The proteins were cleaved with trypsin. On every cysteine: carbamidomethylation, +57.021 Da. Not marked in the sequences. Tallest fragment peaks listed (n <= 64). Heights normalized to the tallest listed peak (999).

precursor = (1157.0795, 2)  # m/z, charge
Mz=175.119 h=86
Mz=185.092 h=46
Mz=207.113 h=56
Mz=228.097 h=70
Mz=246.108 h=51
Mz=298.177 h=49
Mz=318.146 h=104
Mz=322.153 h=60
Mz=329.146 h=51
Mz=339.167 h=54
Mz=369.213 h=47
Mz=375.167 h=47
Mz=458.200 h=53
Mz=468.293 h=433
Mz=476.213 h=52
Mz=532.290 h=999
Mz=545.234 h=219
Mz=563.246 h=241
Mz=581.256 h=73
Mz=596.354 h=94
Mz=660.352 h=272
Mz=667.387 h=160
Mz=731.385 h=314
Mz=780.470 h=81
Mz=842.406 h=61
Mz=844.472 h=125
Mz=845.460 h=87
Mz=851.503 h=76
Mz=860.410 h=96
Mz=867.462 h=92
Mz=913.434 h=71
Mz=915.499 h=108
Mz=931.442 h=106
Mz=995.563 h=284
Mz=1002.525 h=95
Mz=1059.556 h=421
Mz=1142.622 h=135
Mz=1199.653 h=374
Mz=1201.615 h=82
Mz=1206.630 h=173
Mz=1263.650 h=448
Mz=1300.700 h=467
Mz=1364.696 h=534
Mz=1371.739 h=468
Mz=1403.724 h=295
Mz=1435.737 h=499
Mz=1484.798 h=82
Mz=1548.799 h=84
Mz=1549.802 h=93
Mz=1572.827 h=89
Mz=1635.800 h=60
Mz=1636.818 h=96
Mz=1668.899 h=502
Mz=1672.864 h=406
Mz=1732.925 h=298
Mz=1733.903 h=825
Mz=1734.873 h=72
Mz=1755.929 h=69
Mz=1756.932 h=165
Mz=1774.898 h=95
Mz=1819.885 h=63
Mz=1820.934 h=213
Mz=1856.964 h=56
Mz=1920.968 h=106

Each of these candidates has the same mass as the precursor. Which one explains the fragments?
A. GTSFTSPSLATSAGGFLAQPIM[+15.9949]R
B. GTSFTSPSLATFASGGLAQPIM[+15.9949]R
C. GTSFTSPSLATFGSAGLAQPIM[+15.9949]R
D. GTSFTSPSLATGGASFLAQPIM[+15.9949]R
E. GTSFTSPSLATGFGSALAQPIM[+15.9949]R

Select E (GTSFTSPSLATGFGSALAQPIM[+15.9949]R). Matches among the b and y ions: 14 for A, 14 for B, 15 for C, 15 for D and 18 for E.

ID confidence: firm
Annotation: {"y4": 532.29, "y13": 1364.70, "y17-CH4SO": 1668.90, "y14": 1435.74, "y14-CH4SO": 1371.74, "y13-CH4SO": 1300.70, "y12": 1263.65, "y4-CH4SO": 468.29, "y10": 1059.56, "y12-CH4SO": 1199.65, "y6": 731.39, "y17": 1732.93, "y10-CH4SO": 995.56, "y5": 660.35, "b6-H2O": 563.25, "y11": 1206.63, "y6-CH4SO": 667.39, "y7": 844.47, "y8": 915.50, "y19": 1920.97, "b10-H2O": 931.44, "b9-H2O": 860.41, "y9": 1002.53, "y5-CH4SO": 596.35, "y15 13C": 1549.80, "y1": 175.12, "y15": 1548.80, "y7-CH4SO": 780.47, "y8-CH4SO": 851.50, "b6": 581.26, "b3-H2O": 228.10, "y18-CH4SO": 1755.93, "b18-H2O": 1635.80, "y2": 322.15, "b5-H2O": 476.21, "b3": 246.11, "PSL internal": 298.18, "PSLA internal": 369.21, "b4-H2O": 375.17, "SP internal": 185.09}